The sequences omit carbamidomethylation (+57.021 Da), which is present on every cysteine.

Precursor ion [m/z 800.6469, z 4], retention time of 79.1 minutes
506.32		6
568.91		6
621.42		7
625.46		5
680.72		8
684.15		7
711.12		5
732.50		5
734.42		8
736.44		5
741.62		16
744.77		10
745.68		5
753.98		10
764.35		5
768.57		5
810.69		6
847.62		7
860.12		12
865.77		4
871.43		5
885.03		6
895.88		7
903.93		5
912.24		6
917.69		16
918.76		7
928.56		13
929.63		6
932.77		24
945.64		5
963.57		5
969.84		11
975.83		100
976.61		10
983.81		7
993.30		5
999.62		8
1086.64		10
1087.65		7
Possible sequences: {"FKESLRPYDVMDVIEQYSAGHLDMLSR": "99%"}
Theoretical neutral mass: 3198.5478 Da; Precursor error: +3.3 ppm; Bonds covered: 14 of 26; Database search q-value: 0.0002; Measured neutral mass: 3198.558 Da; Residues whose order the peaks leave open: F1-E3, S4-D9, V10-M11, G20-H21, M24-R27
Labelled peaks:
y4	506.32
b9^2+	568.91
y5	621.42
y11^2+	625.46
y6	734.42
b12^2+	741.62
y13^2+	753.98
y14^2+	810.69
b14^2+	847.62
y15^2+	860.12
b15^2+	912.24
y16^2+	917.69
y8	928.56
y8 isotope	929.63
y24^3+	932.77
y25^3+ or b16^2+	975.83
y9	999.62
y10	1086.64
y10 isotope	1087.65

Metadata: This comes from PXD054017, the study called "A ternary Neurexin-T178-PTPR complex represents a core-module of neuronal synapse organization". Species in the dataset: Mus musculus and Rattus norvegicus. Experimental condition: material: brain membrane fraction; treatment: affinity purification with anti-NRX1-3; method: Orbitrap Elite, CID top10. The enzyme used for digestion was trypsin. Fragmentation | CID. Expect fragment mass errors of up to 0.5 m/z.